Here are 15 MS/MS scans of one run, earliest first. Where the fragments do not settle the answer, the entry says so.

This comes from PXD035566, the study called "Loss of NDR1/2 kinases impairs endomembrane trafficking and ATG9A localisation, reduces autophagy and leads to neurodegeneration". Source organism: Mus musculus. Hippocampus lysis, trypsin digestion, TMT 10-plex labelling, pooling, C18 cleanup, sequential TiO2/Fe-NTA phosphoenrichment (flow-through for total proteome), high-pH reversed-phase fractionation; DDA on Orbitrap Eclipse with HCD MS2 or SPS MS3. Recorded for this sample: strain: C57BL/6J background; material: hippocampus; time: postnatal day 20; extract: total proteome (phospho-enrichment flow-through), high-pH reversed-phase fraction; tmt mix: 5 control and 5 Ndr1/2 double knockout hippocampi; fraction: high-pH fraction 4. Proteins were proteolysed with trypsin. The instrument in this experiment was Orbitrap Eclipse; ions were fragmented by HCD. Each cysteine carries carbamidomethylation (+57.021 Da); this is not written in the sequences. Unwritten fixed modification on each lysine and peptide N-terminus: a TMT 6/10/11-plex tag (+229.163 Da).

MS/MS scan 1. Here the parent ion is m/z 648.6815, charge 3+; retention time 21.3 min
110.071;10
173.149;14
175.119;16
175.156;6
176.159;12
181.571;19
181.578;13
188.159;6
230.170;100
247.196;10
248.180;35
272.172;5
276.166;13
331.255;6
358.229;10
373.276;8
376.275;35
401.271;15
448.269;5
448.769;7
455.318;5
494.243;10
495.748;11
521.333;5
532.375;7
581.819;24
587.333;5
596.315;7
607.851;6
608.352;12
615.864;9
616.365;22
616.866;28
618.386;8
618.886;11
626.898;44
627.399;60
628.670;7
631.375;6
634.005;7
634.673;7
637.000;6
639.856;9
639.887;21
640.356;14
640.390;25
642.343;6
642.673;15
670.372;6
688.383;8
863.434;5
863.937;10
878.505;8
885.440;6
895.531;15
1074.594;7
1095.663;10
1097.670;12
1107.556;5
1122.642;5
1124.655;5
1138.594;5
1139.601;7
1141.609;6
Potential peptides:
#1 QASATAPGRESPRETR isolated at M+1 (prob. 75%)
Ions assigned:
175.119 → y1
230.170 → tag ion
276.166 → y2
358.229 → b1
401.271 → a2
587.333 → b4
640.356 → y5-18
642.343 → precursor-18^3+
642.673 → precursor-17^3+
670.372 → b5-18
688.383 → b5

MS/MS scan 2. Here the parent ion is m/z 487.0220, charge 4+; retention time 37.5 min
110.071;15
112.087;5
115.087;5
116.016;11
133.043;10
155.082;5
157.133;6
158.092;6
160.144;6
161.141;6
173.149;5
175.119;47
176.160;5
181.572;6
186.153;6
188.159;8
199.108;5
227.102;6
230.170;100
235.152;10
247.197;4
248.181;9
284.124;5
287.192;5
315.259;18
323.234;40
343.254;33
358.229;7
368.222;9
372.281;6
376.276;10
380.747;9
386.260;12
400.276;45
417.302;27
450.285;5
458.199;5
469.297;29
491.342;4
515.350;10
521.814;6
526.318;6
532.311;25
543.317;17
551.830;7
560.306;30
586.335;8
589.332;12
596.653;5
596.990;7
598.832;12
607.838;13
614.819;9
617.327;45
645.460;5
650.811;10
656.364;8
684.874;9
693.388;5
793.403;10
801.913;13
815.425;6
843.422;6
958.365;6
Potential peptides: unassigned

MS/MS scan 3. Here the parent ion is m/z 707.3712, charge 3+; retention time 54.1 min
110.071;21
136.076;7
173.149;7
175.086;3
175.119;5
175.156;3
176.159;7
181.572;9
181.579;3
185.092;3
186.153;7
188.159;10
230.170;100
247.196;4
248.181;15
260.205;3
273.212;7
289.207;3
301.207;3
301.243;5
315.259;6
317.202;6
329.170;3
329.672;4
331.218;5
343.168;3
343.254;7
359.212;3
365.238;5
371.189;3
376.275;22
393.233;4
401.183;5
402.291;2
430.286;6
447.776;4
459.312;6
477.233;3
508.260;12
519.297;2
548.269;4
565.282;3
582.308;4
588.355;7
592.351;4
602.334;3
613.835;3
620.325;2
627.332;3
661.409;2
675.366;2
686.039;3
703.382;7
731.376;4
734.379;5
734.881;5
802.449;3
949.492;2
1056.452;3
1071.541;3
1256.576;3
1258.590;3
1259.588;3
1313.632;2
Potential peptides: no confident match

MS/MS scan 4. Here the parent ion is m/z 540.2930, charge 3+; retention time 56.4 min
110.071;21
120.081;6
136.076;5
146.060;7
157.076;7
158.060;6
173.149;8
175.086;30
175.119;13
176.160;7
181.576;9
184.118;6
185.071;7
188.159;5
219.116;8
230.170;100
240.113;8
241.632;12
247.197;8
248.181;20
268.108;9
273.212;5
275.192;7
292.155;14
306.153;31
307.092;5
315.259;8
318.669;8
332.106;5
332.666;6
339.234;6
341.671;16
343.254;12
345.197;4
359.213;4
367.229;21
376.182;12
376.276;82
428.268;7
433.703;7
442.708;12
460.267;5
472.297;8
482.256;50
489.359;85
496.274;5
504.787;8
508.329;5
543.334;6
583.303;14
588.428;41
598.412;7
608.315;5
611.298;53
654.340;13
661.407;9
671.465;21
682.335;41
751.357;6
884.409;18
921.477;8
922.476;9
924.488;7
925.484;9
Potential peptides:
#1 HDEAW(ox)M(ox)VLK (prob. 90%)
Monoisotopic mass: 1617.8591 Da | Precursor mass error: -1.2 ppm | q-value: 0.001
Ions assigned:
110.071 → immonium H
184.118 → b1^2+
230.170 → tag ion
241.632 → b2^2+
306.153 → b3^2+
332.666 → b4-18^2+
339.234 → a1
341.671 → b4^2+
367.229 → b1
376.276 → y1
433.703 → b5-18^2+
442.708 → b5^2+
482.256 → b2
489.359 → y2
496.274 → y6-17^2+
504.787 → y6^2+
583.303 → a3
588.428 → y3
611.298 → b3
654.340 → a4
671.465 → y4-64
682.335 → b4
884.409 → b5

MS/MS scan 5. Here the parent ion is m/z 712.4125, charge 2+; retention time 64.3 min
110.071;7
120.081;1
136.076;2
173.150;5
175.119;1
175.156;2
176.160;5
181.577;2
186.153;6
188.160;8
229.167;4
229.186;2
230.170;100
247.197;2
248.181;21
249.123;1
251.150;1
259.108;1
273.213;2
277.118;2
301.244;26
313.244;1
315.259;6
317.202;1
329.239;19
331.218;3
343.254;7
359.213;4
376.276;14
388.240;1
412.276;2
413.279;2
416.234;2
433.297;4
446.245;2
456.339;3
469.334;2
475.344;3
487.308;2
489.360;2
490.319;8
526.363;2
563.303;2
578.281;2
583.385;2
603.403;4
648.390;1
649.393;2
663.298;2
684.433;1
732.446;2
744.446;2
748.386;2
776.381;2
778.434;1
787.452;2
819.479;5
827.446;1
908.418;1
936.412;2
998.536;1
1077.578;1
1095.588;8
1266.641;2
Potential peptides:
#1 VP(ox)YSELGGK (prob. 50%)
Ions assigned:
136.076 → immonium Y
230.170 → tag ion
301.244 → a1
329.239 → b1
376.276 → y1
433.297 → y2
490.319 → y3
603.403 → y4
663.298 → internal P(ox)YSELG
732.446 → y5
819.479 → y6
1077.578 → y8-18
1095.588 → y8

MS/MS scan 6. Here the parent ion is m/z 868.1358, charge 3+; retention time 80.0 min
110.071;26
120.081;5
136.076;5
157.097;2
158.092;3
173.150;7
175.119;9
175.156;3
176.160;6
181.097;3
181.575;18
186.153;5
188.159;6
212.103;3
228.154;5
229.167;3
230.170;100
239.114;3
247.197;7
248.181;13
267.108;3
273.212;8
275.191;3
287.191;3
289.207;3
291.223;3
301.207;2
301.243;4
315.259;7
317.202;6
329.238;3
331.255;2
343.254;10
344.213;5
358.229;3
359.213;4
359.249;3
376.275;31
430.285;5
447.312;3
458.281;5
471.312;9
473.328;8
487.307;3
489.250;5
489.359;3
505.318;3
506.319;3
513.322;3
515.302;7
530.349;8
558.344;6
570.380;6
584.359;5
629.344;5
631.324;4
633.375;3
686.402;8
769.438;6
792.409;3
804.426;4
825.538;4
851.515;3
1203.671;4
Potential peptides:
#1 SLQQM(ox)VLSHEPSVTSVQEK isolated at M+1 (prob. 80%)
#2 SLQQMVLSH(ox)EPSVTSVQEK isolated at M+1 (prob. 5%)
Too few site-determining ions to place the modification firmly.
Ions assigned under the best match:
110.071 → immonium H
230.170 → tag ion
289.207 → a1
317.202 → b1
359.249 → y1-17
376.275 → y1
430.285 → b2
487.307 → y2-18
505.318 → y2
506.319 → y2 isotope
530.349 → a3
558.344 → b3
633.375 → y3
686.402 → b4
769.438 → b5-64
1203.671 → y9

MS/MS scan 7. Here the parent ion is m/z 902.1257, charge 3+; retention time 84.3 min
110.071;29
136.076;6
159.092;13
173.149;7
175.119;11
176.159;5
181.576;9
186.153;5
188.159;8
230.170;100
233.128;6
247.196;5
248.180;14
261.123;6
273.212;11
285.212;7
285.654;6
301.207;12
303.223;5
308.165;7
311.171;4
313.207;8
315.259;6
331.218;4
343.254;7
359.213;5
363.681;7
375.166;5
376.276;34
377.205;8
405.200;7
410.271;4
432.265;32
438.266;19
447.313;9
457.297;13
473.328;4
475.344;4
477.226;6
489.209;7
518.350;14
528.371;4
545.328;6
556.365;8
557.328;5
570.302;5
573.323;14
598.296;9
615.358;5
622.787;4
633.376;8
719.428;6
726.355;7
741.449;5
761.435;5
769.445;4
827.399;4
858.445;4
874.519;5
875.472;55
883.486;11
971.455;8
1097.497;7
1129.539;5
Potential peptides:
#1 M(ox)PFP(ox)VNHGASSEDSLLQDAAK (prob. 10%)
#2 M(ox)PFPVNH(ox)GASSEDSLLQDAAK (prob. 10%)
#3 M(ox)P(ox)FPVNHGASSEDSLLQDAAK (prob. 10%)
Too few site-determining ions to place the modification firmly.
Ions assigned under the best match:
110.071 → immonium H
230.170 → tag ion
376.276 → y1
377.205 → b1
447.313 → y2
518.350 → y3
557.328 → b3-64
598.296 → b9-17^2+
633.376 → y4
761.435 → y5
769.445 → b5-64
874.519 → y6
883.486 → b6-64
1129.539 → b19^2+

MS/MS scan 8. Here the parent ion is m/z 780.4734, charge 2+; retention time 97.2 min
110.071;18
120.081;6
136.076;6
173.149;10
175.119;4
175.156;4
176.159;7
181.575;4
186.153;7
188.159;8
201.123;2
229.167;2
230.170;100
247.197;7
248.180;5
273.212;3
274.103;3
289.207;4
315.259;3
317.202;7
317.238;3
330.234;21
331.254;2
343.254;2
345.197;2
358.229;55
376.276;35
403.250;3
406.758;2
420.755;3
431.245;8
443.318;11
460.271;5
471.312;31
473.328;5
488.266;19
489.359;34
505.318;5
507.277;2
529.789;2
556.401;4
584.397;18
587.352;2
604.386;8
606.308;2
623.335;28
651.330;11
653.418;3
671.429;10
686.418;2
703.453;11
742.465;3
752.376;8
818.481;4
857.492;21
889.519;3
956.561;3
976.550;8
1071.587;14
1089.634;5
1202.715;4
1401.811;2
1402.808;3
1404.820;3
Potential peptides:
#1 QLLSADVDIK (prob. 99%)
Monoisotopic mass: 1558.9336 Da | Precursor mass error: -0.9 ppm | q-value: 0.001
Ions assigned:
201.123 → internal LS
230.170 → tag ion
274.103 → internal SAD
330.234 → a1
358.229 → b1
376.276 → y1
443.318 → a2
471.312 → b2
489.359 → y2
556.401 → a3
584.397 → b3
604.386 → y3
653.418 → b4-18
671.429 → b4
703.453 → y4
742.465 → b5
818.481 → y5
857.492 → b6
889.519 → y6
956.561 → b7
976.550 → y7
1071.587 → b8
1089.634 → y8
1202.715 → y9

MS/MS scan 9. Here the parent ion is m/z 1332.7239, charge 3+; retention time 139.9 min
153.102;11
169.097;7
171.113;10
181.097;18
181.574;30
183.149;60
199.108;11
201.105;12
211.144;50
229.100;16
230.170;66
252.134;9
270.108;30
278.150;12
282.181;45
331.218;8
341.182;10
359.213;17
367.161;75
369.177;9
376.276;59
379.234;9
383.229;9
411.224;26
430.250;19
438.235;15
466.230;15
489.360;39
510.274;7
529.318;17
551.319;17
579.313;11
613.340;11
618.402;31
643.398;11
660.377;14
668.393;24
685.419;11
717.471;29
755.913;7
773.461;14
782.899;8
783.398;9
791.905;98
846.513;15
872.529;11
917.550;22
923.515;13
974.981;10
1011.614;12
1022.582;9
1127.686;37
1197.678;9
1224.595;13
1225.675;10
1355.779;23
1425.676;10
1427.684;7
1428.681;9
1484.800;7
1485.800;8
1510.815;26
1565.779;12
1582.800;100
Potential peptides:
#1 EAVRPSAVGEGQGDPPGDVLPTPLAPMPLAEVELK isolated at M+1 (prob. 90%)
Monoisotopic mass: 3994.1491 Da | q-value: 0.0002
Ions assigned:
169.097 → internal AP
171.113 → internal AV
181.097 → internal PT-18
183.149 → internal LP-28
199.108 → internal PT
201.105 → internal PM-28
211.144 → internal LP
229.100 → internal PM
230.170 → tag ion
252.134 → internal PPG
270.108 → internal GDP
282.181 → internal PLA
331.218 → a1
359.213 → b1
367.161 → internal GDPP
369.177 → internal PGDV
376.276 → y1
379.234 → internal PLAP
383.229 → b5-17^2+
411.224 → internal PLAE
430.250 → b2
466.230 → internal PPGDV
489.360 → y2
510.274 → internal PLAPM
529.318 → b3
579.313 → internal PPGDVL
613.340 → b10^2+
618.402 → y3
668.393 → b4-17
685.419 → b4
717.471 → y4
782.899 → b14-18^2+
783.398 → b14-17^2+
791.905 → b14^2+
846.513 → y5
917.550 → y6
923.515 → b7-17
974.981 → b18^2+
1022.582 → b8-17
1127.686 → y8
1197.678 → a10
1225.675 → b10
1355.779 → y10
1565.779 → b14-17
1582.800 → b14

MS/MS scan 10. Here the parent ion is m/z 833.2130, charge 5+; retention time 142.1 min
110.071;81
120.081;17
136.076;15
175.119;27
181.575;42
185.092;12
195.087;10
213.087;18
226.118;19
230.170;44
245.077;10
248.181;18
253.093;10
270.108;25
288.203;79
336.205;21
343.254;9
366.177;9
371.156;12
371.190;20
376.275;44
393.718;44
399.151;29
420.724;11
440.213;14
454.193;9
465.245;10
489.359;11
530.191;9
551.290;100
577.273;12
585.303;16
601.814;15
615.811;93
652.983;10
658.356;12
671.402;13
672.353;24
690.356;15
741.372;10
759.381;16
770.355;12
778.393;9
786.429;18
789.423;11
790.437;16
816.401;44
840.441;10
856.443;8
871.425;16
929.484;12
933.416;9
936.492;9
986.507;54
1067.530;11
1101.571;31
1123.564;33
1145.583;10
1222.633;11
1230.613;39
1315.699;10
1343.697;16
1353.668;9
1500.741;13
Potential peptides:
#1 RGIDDSLDEIPDGEMPQVDHLVFMVHGIGPVCDLR isolated at M+1 (prob. 98%)
Monoisotopic mass: 4160.0332 Da | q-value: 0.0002
Ions assigned:
110.071 → immonium H
120.081 → immonium F
175.119 → y1
185.092 → internal PD-28
195.087 → internal HG
213.087 → internal PD
226.118 → internal PQ
230.170 → tag ion
245.077 → internal DE
253.093 → internal DH
270.108 → internal PDG
288.203 → y2
336.205 → b4^2+
366.177 → internal DHL
371.190 → y6-18^2+
393.718 → b5^2+
399.151 → internal PDGE
440.213 → internal PQVD
465.245 → y8^2+
530.191 → internal PDGEM
551.290 → b8^2+
577.273 → internal PQVDH
615.811 → b9^2+
671.402 → b4
672.353 → b10^2+
690.356 → internal PQVDHL
741.372 → y6-18
759.381 → y6
778.393 → b12^2+
786.429 → b5
816.401 → y7
856.443 → b6-17
871.425 → b14^2+
929.484 → y8
986.507 → y9
1101.571 → b8
1123.564 → y10
1222.633 → y11
1230.613 → b9
1315.699 → a10
1343.697 → b10
1353.668 → y12
1500.741 → y13

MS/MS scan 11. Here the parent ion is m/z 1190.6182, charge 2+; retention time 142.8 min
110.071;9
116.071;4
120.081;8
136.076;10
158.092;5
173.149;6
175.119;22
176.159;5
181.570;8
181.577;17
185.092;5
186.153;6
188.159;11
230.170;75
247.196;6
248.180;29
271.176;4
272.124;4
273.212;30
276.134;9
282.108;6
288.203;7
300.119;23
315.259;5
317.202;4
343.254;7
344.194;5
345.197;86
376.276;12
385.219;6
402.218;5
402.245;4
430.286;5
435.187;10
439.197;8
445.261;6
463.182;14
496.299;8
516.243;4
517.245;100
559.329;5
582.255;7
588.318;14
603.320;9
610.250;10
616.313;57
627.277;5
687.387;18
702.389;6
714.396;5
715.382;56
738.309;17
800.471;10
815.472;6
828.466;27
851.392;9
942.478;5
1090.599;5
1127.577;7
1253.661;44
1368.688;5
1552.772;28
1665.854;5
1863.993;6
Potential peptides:
#1 N(deam)GDVVIPSDYFQIVGGSNLR (prob. 99%)
Monoisotopic mass: 2379.2273 Da | Precursor mass error: -2.3 ppm | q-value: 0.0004
Ions assigned:
120.081 → immonium F
136.076 → immonium Y
158.092 → y1-17
175.119 → y1
185.092 → internal PS
230.170 → tag ion
271.176 → y2-17
272.124 → internal GDV
276.134 → internal FQ
282.108 → internal PSD-18
288.203 → y2
300.119 → internal PSD
317.202 → a1
345.197 → b1
385.219 → y3-17
402.218 → b2
402.245 → y3
439.197 → internal YFQ
463.182 → internal PSDY
517.245 → b3
588.318 → a4
603.320 → y6
610.250 → internal PSDYF
616.313 → b4
687.387 → a5
702.389 → y7
715.382 → b5
738.309 → internal PSDYFQ
800.471 → a6
815.472 → y8
828.466 → b6
1090.599 → y10
1127.577 → b9
1253.661 → y11
1368.688 → y12
1552.772 → y14
1665.854 → y15
1863.993 → y17

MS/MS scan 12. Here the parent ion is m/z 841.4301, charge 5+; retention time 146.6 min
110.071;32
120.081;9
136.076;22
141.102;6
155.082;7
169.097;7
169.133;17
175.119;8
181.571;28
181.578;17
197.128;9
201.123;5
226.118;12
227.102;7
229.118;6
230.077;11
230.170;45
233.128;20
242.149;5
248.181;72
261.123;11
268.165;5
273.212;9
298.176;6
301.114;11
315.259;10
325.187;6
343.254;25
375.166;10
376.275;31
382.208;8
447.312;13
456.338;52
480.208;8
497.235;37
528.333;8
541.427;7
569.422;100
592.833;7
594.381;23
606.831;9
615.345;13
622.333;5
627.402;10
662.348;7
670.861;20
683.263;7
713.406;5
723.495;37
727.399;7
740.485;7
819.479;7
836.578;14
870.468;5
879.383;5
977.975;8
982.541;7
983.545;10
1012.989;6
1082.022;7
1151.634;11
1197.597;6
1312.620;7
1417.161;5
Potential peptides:
#1 ILIPGINDAVAPVTDEEHALYDHIDFDM(ox)EEFAK isolated at M+1 (prob. 85%)
Monoisotopic mass: 4201.0971 Da | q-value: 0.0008
Ions assigned:
110.071 → immonium H
120.081 → immonium F
136.076 → immonium Y
230.170 → tag ion
242.149 → internal AVA
268.165 → internal IPG
298.176 → internal PVT
301.114 → internal NDA
315.259 → a1
343.254 → b1
376.275 → y1
382.208 → internal PGIN
447.312 → y2
456.338 → b2
497.235 → internal PGIND
541.427 → a3
569.422 → b3
594.381 → y3
723.495 → b5
836.578 → b6
1197.597 → y8-64
1312.620 → y9-64

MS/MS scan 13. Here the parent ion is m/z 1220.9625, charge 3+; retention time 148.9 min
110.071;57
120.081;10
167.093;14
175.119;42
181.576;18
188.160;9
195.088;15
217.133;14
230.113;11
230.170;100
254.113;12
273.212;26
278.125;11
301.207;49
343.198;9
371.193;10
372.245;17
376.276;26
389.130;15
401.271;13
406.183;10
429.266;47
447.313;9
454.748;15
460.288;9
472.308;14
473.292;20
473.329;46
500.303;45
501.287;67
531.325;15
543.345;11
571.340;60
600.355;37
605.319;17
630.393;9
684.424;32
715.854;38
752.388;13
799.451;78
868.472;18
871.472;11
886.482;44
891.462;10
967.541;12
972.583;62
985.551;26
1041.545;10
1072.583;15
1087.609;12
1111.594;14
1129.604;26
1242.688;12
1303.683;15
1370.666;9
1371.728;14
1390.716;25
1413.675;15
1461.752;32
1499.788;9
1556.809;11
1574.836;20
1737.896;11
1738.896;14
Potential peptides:
#1 AQAALDSVSGLEQGHTQYLASSEDASALVAALTR isolated at M+1 (prob. 99%)
Monoisotopic mass: 3658.8641 Da | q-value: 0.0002
Ions assigned:
110.071 → immonium H
167.093 → internal GH-28
175.119 → y1
195.088 → internal GH
230.113 → internal TQ
230.170 → tag ion
273.212 → a1
301.207 → b1
343.198 → internal ASAL
371.193 → internal LEQ
372.245 → y7^2+
401.271 → a2
429.266 → b2
460.288 → y4
472.308 → a3
500.303 → b3
531.325 → y5
543.345 → a4
571.340 → b4
630.393 → y6
684.424 → b5
799.451 → b6
868.472 → b7-18
886.482 → b7
967.541 → b8-18
972.583 → y10
985.551 → b8
1072.583 → b9
1087.609 → y11
1111.594 → b10-18
1129.604 → b10
1242.688 → b11
1303.683 → y13
1371.728 → b12
1390.716 → y14
1461.752 → y15
1499.788 → b13
1556.809 → b14
1574.836 → y16
1737.896 → y17
1738.896 → y17 isotope

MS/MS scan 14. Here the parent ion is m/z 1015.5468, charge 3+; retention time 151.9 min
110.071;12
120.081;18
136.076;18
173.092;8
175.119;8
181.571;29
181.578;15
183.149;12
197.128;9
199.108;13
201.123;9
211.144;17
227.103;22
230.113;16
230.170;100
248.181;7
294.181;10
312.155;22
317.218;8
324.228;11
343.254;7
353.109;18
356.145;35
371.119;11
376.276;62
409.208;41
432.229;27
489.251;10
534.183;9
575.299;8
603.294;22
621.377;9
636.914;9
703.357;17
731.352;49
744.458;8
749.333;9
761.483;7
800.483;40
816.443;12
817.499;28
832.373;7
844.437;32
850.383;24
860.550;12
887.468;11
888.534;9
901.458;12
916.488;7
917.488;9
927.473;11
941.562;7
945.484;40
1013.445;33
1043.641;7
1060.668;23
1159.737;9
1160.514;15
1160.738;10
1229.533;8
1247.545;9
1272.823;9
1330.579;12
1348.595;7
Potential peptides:
#1 SDGNQLTPEEIENDLVTVVTQRK isolated at M+1 (prob. 95%)
Monoisotopic mass: 3042.6239 Da | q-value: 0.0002
Ions assigned:
230.170 → tag ion
356.145 → internal PEE
376.276 → y1
432.229 → b2
489.251 → b3
575.299 → a4
603.294 → b4
636.914 → y9^2+
703.357 → a5
731.352 → b5
744.458 → y4-17
761.483 → y4
816.443 → a6
844.437 → b6
860.550 → y5
917.488 → a7
927.473 → b7-18
945.484 → b7
1043.641 → y7-17
1060.668 → y7
1159.737 → y8
1160.738 → y8 isotope
1272.823 → y9

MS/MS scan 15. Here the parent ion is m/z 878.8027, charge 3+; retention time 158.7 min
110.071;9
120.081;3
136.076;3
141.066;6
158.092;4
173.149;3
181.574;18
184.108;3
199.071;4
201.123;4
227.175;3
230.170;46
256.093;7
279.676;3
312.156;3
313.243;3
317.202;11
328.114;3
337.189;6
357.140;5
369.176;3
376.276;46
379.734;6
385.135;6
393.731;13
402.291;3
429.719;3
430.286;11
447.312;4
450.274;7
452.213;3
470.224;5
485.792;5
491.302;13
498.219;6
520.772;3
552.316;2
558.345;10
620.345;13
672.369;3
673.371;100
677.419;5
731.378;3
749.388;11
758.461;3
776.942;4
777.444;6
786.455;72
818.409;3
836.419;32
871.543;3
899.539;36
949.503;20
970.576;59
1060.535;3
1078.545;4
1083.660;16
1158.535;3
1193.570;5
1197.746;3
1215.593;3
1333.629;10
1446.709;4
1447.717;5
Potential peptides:
#1 LTNVTFPTGVVTNLHGDM(ox)DK isolated at M+1 (prob. 30%)
#2 LTNVTFPTGVVTN(deam)LHGDM(ox)DK (prob. 10%)
The extra dalton could be deamidation or an isotope peak.
Ions assigned under the best match:
110.071 → immonium H
120.081 → immonium F
230.170 → tag ion
376.276 → y1
491.302 → y2
558.345 → b3
758.461 → b5
1060.535 → y7